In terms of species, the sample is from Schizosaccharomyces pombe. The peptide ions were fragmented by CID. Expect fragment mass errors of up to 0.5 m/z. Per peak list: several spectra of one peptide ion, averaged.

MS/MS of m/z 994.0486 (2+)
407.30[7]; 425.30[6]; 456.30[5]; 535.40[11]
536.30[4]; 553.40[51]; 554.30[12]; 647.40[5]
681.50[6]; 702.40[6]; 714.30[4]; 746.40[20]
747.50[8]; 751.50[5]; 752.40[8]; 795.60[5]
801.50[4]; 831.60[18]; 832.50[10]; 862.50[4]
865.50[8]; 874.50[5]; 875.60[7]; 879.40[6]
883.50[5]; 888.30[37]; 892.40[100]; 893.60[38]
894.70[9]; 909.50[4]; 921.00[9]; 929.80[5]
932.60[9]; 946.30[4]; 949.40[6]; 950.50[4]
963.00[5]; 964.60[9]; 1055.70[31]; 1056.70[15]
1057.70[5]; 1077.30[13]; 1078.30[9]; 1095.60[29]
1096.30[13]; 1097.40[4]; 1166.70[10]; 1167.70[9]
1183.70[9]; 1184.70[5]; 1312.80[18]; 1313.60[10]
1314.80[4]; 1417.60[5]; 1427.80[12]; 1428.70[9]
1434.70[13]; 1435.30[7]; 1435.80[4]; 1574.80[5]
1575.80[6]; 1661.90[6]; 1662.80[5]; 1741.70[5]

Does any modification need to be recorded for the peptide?
None to report.

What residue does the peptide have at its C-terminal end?
K = lysine.

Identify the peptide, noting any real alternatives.
LVLSFDEQYPNKPPLVK (0.99)

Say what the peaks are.
y8 = 892.40 | y5 = 553.40 | y8 M+1 = 893.60 | y15^2 = 888.30 | y9 = 1055.70 | b9 = 1095.60 | y14^2 = 831.60 | y11 = 1312.80 | y9 M+1 = 1056.70 | b12 = 1434.70 | y5 M+1 = 554.30 | y12 = 1427.80 | y5-H2O = 535.40 | y10-NH3 = 1166.70 | b8 = 932.60 | b16^2 = 921.00 | y12 M+1 = 1428.70 | y10 = 1183.70 | y8-NH3 = 875.60 | y14 = 1661.90 | y6 = 681.50 | y13 M+1 = 1575.80 | y13 = 1574.80 | y7 = 795.60 | a6 = 647.40 | y14 M+1 = 1662.80 | y10 M+1 = 1184.70 | y4 = 456.30

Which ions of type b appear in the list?
b8, b9, b12 and b16.

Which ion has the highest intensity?
m/z 892.40 is due to y8, that is, the last 8 residues (PNKPPLVK), charge 1+.